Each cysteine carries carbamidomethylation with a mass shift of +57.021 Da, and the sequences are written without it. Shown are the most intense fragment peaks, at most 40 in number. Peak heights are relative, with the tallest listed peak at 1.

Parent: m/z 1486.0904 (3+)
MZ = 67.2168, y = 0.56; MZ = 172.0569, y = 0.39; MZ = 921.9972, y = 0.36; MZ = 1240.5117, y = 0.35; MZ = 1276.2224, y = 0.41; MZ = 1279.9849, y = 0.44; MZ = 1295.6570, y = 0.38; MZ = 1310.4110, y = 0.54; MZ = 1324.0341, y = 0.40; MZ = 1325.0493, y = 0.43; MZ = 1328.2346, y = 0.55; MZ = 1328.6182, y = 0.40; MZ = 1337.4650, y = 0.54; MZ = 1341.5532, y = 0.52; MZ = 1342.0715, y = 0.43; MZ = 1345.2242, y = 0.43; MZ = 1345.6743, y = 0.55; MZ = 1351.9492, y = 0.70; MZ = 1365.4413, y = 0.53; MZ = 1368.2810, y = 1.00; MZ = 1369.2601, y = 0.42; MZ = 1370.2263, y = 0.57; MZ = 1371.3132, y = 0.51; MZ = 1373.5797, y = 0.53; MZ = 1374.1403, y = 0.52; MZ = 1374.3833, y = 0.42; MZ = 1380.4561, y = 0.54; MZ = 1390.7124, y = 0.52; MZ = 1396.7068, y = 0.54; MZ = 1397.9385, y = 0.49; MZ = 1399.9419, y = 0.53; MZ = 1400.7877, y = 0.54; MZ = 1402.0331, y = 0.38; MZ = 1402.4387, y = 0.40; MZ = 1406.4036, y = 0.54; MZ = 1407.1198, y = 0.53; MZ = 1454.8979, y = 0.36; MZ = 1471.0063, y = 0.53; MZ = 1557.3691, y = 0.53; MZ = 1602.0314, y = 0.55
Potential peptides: unassigned
Observed mass: 4455.249 Da

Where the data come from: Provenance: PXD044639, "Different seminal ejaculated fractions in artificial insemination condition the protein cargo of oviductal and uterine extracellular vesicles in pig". The sample comes from Sus scrofa domesticus. Proteins were subjected to digestion with trypsin. Dissociation method: CID.